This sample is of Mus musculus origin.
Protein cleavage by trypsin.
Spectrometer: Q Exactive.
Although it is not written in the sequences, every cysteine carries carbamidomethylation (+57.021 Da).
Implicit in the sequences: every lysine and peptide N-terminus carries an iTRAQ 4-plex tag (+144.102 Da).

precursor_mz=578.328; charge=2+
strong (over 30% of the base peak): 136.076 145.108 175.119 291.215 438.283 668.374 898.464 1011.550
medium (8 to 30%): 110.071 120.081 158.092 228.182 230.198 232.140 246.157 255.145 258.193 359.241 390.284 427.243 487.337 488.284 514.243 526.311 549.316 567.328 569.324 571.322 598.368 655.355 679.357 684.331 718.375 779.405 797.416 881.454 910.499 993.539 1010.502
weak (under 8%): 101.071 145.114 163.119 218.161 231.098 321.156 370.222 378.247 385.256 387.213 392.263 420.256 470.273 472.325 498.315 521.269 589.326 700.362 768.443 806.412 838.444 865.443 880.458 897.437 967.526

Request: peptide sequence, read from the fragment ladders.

The precursor ion at m/z 578.328 carries charge 2+, so its neutral mass is 1154.641 Da.

The y series goes from the C-terminus, and its starting value is water plus a proton (19.018):
y1 291.215: +272.197 = K(+144.10)
y2 438.283: +147.068 = F
y3 567.328: +129.045 = E
y4 668.374: +101.046 = T
y5 797.416: +129.042 = E
y6 898.464: +101.048 = T
Taking the last y ion from MH+ leaves 257.18 = L/I with the terminal +144.10

b fragments, read from the N-terminus, starting with one proton (1.007):
b1 258.193: +257.186 = L/I with the terminal +144.10
b2 359.241: +101.048 = T
b3 488.284: +129.043 = E
b4 589.326: +101.042 = T
b5 718.375: +129.049 = E
b6 865.443: +147.068 = F
MH+ less water exceeds the last b ion by 272.20, corresponding to K(+144.10)

The peptide that matches is LTETEFK, with a calculated mass of 1154.643 Da. The steps do not tell L from I, so the letters chosen there are not shown by the ladders.

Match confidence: 99%
Fragment annotation: y1 = 291.22, y2 = 438.28, y3 = 567.33, y4 = 668.37, y5 = 797.42, y6 = 898.46, b1 = 258.19, b2 = 359.24, b3 = 488.28, b4 = 589.33, b5 = 718.38, b6 = 865.44, y3-H2O = 549.32, y5-H2O = 779.41, y6-H2O = 880.46, b3-H2O = 470.27, b4-H2O = 571.32, b5-H2O = 700.36, a1 = 230.20, precursor-H2O(2+) = 569.32, internal-TE = 231.10, imm F = 120.08, tag ion = 145.11